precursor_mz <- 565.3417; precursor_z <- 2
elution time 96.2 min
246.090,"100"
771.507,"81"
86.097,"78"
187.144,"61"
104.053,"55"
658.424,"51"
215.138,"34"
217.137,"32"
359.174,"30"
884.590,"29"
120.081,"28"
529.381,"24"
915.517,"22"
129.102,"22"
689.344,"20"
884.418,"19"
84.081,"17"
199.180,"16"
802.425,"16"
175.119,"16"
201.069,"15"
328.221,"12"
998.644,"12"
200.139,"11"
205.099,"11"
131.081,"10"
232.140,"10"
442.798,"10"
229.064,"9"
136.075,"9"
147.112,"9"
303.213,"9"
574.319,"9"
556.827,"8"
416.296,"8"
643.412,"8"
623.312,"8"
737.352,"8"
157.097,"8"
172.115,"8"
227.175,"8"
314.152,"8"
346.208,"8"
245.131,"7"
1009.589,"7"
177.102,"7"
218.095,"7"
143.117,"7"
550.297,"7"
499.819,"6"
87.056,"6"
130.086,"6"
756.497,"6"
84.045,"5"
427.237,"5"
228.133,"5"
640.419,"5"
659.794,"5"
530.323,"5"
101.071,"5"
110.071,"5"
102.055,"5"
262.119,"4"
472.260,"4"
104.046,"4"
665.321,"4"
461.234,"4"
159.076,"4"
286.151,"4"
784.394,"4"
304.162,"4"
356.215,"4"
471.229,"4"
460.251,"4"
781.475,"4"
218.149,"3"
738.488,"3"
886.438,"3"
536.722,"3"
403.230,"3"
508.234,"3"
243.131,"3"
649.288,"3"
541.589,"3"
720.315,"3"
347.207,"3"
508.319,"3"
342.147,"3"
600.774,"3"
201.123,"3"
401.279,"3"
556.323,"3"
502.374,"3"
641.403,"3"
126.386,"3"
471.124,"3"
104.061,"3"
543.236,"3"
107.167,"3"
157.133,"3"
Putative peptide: MNILELIRK (confidence 99%)
Theoretical neutral mass: 1128.6689 Da
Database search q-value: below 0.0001
Protein's organism: Bacillus atrophaeus
Measured neutral mass: 1128.669 Da
Residues the ladder does not order: none
Ion assignments: 147.112 is y1+, 303.213 is y2+, 416.296 is y3+, 529.381 is y4+, 658.424 is y5+, 771.507 is y6+, 884.590 is y7+, 442.798 is y7++, 499.819 is y8++, 246.090 is b2+, 359.174 is b3+, 472.260 is b4+, 129.102 is y1-H2O+, 130.086 is y1-NH3+, 640.419 is y5-H2O+, 641.403 is y5-NH3+, 229.064 is b2-NH3+, 342.147 is b3-NH3+, 218.095 is a2+, 556.827 is precursor-NH3++, 199.180 is IL-CO internal, 200.139 is NI-CO internal, 227.175 is IL internal, 228.133 is NI internal, 243.131 is LE internal, 356.215 is ILE internal, 84.045 is imm E-H2O, 84.081 is imm K-NH3, 86.097 is imm L/I, 87.056 is imm N, 102.055 is imm E, 104.053 is imm M
Likely interfering peptide: TLLIDLDGAAK (2+, m/z 565.33): 215.138 is b2+, 218.149 is y2+, 328.221 is b3+, 346.208 is y4+, 461.234 is y5+, 574.319 is y6+, 689.344 is y7+, 802.425 is y8+, 915.517 is y9+

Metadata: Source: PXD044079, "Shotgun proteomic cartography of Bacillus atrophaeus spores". Organism(s): Bacillus atrophaeus ATCC 9372. The sample: strain: ATCC 9372; material: spores; extract: SDS-PAGE single band, trypsin digest. Proteins were subjected to digestion with trypsin. MS used: Q Exactive HF.